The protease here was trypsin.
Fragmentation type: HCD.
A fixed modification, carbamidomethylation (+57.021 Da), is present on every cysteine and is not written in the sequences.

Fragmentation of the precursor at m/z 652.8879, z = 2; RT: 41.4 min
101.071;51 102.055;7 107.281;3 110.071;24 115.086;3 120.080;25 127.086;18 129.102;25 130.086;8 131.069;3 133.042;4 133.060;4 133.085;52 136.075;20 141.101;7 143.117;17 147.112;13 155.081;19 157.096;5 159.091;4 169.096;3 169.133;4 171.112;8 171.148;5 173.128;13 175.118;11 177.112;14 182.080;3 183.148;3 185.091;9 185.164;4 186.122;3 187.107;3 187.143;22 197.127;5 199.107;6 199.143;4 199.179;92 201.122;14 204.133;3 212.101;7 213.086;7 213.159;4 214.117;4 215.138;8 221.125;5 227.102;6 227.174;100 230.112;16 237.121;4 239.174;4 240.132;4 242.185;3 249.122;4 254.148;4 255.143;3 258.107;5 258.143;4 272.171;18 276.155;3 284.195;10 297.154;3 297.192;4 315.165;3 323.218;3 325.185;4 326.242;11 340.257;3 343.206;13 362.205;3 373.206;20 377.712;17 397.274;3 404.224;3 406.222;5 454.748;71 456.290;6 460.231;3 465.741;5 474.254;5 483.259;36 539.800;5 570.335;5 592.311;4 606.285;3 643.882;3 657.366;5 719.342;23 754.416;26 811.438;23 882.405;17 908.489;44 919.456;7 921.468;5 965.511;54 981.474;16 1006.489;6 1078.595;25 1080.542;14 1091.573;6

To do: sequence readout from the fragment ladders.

The uncharged mass of the precursor at m/z 652.8879 (2+) is 1303.761 Da.

The y ladder begins at 19.018 (water plus a proton) and is read from the C-terminus:
y1 175.118: +156.100 = R
y2 272.171: +97.053 = P
y3 343.206: +71.035 = A
y4 456.290: +113.084 = L/I
y5 570.335: +114.045 = N
y6 657.366: +87.031 = S
y7 754.416: +97.050 = P
y8 811.438: +57.022 = G
y9 908.489: +97.051 = P
y10 965.511: +57.022 = G
y11 1078.595: +113.084 = L/I
Subtract the last y ion from the whole peptide (MH+): 226.17 = possibly L/I + L/I

Here is the b series, read from the N-terminus and starting from a proton (1.007):
b2 227.174: +226.167 = possibly L/I + L/I
b3 340.257: +113.083 = L/I

These singly charged ions give only part of the sequence: <226.167>LGPGPSNLAPR. L is written for L/I.

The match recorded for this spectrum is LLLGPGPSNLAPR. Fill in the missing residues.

226.167 = LL (calculated 226.168)
The whole peptide comes to 1303.761 Da, against 1303.761 measured.

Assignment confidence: high
Peak labels: 175.118: y1 | 272.171: y2 | 343.206: y3 | 456.290: y4 | 570.335: y5 | 657.366: y6 | 754.416: y7 | 377.712: y7 2+ | 811.438: y8 | 406.222: y8 2+ | 908.489: y9 | 454.748: y9 2+ | 965.511: y10 | 483.259: y10 2+ | 1078.595: y11 | 539.800: y11 2+ | 227.174: b2 | 340.257: b3 | 255.143: y2-NH3 | 474.254: y10-H2O 2+ | 199.179: a2 | 643.882: prec-H2O 2+ | 127.086: GP-CO internal | 141.101: AP-CO internal | 143.117: LG-CO internal | 155.081: GP internal | 157.096: PS-CO internal | 169.096: AP internal | 171.112: LG internal | 185.091: PS internal | 212.101: GPG internal | 284.195: LLG internal | 297.154: SNL-H2O internal | 315.165: SNL internal | 325.185: LGPG internal